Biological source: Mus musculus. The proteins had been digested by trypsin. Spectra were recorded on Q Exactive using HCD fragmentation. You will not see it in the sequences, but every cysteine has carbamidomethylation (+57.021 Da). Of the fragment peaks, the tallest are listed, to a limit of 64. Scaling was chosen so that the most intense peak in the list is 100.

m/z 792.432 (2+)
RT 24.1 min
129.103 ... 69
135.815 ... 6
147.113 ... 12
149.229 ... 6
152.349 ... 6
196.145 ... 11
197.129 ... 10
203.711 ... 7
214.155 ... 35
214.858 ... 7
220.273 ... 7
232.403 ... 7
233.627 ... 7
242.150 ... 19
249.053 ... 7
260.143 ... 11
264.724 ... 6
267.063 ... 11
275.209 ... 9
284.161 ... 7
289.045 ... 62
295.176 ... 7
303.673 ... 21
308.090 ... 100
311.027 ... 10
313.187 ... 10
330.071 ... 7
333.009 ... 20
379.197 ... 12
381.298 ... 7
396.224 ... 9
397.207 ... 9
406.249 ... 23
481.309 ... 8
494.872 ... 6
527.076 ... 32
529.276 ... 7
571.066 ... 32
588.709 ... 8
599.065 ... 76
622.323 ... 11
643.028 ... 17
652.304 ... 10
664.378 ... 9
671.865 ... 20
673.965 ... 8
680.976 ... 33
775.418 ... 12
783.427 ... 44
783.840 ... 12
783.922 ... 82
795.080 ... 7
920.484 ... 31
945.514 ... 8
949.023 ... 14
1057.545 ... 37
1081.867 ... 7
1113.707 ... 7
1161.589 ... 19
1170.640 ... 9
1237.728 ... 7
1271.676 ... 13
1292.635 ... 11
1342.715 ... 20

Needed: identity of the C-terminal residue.
Lysine, written K.

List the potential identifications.
- QIATLHAQVTDMKK (99%)

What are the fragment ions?
mz,ion
129.103,y_1-H2O
147.113,y_1
214.155,a_2
242.150,b_2
275.209,y_2
295.176,b_3-H2O
313.187,b_3
396.224,b_4-H2O
397.207,b_4-NH3
406.249,y_3
529.276,y_9(2+)
622.323,y_5
664.378,b_6
671.865,y_12(2+)
783.427,precursor-H2O(2+)
783.922,precursor-NH3(2+)
920.484,y_8
945.514,b_9-NH3
1057.545,y_9
1161.589,b_11-NH3
1170.640,y_10
1271.676,y_11
1292.635,b_12-NH3
1342.715,y_12

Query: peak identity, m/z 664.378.
For m/z 664.378, the assignment is b_6: the first 6 residues (QIATLH), charge 1+.

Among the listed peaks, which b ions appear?
b2, b3 and b6.